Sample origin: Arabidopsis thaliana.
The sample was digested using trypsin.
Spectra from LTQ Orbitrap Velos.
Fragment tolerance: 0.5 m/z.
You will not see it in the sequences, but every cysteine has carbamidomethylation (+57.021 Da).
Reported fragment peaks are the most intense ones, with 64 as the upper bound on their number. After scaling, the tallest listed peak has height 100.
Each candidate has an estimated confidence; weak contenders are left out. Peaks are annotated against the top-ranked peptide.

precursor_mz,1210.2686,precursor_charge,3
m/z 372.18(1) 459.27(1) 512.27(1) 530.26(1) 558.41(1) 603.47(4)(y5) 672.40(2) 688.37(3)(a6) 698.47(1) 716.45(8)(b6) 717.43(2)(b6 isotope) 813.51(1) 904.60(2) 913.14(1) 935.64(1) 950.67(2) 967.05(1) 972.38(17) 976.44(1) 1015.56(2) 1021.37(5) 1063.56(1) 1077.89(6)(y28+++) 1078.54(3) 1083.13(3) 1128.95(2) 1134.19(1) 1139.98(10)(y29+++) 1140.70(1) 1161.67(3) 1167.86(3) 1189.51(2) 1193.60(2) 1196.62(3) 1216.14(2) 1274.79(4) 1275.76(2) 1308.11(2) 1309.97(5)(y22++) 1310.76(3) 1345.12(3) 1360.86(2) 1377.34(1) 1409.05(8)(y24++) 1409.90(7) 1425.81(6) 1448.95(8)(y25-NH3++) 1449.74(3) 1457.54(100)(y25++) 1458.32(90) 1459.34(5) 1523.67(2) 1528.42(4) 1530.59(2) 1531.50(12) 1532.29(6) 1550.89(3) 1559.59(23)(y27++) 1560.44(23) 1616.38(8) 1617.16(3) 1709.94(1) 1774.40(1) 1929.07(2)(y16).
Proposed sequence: VLWIGFPPTATQCNDEQILHNAM[+15.9949]ILFGEIER
Confidence: 85%
PTMs: oxidation on M23
Formula: C163H250N42O48S2
Precursor error: -0.4 ppm
Intensity explained: 41%
Measured neutral mass: 3627.784 Da